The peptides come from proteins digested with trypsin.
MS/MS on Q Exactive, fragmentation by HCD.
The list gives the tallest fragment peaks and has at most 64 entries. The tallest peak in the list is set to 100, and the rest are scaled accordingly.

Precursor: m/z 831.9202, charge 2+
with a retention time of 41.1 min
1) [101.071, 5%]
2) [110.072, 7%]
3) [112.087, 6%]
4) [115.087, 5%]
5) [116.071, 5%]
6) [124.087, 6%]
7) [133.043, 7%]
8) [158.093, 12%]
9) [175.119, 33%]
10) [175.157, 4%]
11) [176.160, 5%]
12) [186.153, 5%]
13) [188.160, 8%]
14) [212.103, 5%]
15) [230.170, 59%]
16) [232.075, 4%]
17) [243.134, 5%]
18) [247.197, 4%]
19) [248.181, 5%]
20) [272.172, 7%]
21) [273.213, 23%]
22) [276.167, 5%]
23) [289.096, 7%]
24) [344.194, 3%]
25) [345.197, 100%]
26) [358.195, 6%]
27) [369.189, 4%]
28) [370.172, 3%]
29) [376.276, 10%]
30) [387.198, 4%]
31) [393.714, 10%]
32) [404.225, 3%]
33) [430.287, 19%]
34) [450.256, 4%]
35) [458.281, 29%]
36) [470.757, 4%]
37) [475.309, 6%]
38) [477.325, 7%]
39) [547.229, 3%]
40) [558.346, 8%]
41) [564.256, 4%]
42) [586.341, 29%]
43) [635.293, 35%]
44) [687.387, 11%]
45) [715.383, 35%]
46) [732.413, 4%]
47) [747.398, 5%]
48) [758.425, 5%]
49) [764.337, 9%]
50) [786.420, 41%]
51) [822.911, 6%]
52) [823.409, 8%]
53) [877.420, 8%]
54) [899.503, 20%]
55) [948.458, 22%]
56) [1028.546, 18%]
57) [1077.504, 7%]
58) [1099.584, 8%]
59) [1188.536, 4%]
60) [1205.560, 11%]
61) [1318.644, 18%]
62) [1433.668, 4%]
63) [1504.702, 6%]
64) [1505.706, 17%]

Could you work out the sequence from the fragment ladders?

At charge 2+, a precursor m/z of 831.9202 gives a neutral mass of 1661.826 Da.

y ions: C-terminus first, starting mass water plus a proton (19.018):
y1 175.119: +156.101 = R
y2 276.167: +101.048 = T
y3 404.225: +128.058 = Q
y4 564.256: +160.031 = C(+57.02)
y5 635.293: +71.037 = A
y6 764.337: +129.044 = E
y7 877.420: +113.083 = L/I
y8 948.458: +71.038 = A
y9 1077.504: +129.046 = E
y10 1205.560: +128.056 = Q
y11 1318.644: +113.084 = L/I
MH+ exceeds the last y ion by 344.19, corresponding to D with the terminal +229.16

b ladder from the N-terminus, baseline proton = 1.007:
b1 345.197: +344.190 = D with the terminal +229.16
b2 458.281: +113.084 = L/I
b3 586.341: +128.060 = Q
b4 715.383: +129.042 = E
b5 786.420: +71.037 = A
b6 899.503: +113.083 = L/I
b7 1028.546: +129.043 = E
b8 1099.584: +71.038 = A

The assignment is (+229.16)-DIQEALEAC(+57.02)QTR, and calculation gives its mass as 1661.825 Da. The masses do not tell L from I, so that choice is not read from the ladders.

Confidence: 0.99
Explained peaks: 345.197 -> b1; 230.170 -> intact tag; 786.420 -> b5; 715.383 -> b4; 635.293 -> y5; 175.119 -> y1; 458.281 -> b2; 586.341 -> b3; 948.458 -> y8; 899.503 -> b6; 430.287 -> a2; 1028.546 -> b7; 1318.644 -> y11; 158.093 -> y1-NH3; 687.387 -> a4; 1205.560 -> y10; 764.337 -> y6; 1099.584 -> b8; 558.346 -> a3; 823.409 -> parent-NH3^2+; 877.420 -> y7; 133.043 -> imm C(cam); 1077.504 -> y9; 289.096 -> int(C(+57.02)Q); 822.911 -> parent-H2O^2+; 112.087 -> imm R-NH3; 758.425 -> a5; 243.134 -> int(LE); 276.167 -> y2; 101.071 -> imm Q; 564.256 -> y4; 232.075 -> int(AC(+57.02)); 387.198 -> y3-NH3; 1188.536 -> y10-NH3; 547.229 -> y4-NH3; 404.225 -> y3